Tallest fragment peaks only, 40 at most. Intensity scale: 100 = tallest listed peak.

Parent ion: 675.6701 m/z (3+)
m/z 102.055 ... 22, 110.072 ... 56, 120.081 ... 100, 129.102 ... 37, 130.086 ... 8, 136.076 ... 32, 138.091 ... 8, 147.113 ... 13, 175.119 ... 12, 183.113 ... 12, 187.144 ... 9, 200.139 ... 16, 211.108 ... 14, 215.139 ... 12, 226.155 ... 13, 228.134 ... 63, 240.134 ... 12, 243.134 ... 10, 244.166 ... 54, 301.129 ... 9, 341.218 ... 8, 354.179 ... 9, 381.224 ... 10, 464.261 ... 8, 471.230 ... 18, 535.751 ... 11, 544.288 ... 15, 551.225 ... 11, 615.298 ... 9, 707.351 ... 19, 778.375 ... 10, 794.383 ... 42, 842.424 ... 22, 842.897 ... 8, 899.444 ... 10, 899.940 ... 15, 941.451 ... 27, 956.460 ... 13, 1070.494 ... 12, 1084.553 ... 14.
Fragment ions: 102.055 [E immonium] | 110.072 [H immonium] | 120.081 [F immonium] | 129.102 [y1-H2O] | 130.086 [y1-NH3] | 136.076 [Y immonium] | 147.113 [y1] | 200.139 [a2] | 211.108 [b2-NH3] | 215.139 [LE-CO internal] | 226.155 [y2-H2O] | 228.134 [b2] | 243.134 [LE internal] | 244.166 [y2] | 301.129 [YH internal] | 341.218 [b3] | 354.179 [y5++] | 381.224 [y3] | 471.230 [y7++] | 535.751 [y8++] | 544.288 [y4] | 551.225 [SYYH internal] | 707.351 [y5] | 778.375 [y12++] | 794.383 [y6] | 842.424 [b7] | 842.897 [y13++] | 899.444 [y14++] | 899.940 [y14++ isotope] | 941.451 [y7] | 956.460 [y15++] | 1070.494 [y8] | 1084.553 [b9]
Leading candidate: INLEKDEIEFSYYHPK - 99%
Explained intensity: 91% | Bond coverage: 13 of 15 | Protein match: Uncharacterized protein YpmS (ypmS, P54179) | Residues: 171-186

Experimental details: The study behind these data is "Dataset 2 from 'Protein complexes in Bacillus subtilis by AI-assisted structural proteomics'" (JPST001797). Sample species: Bacillus subtilis subsp. subtilis str. 168. The sample: strain: 168; material: cell debris (insoluble fraction); treatment: in-cell crosslinking with DSSO; fraction: SCX 14. The protease here was trypsin. Acquisition instrument: Q Exactive HF.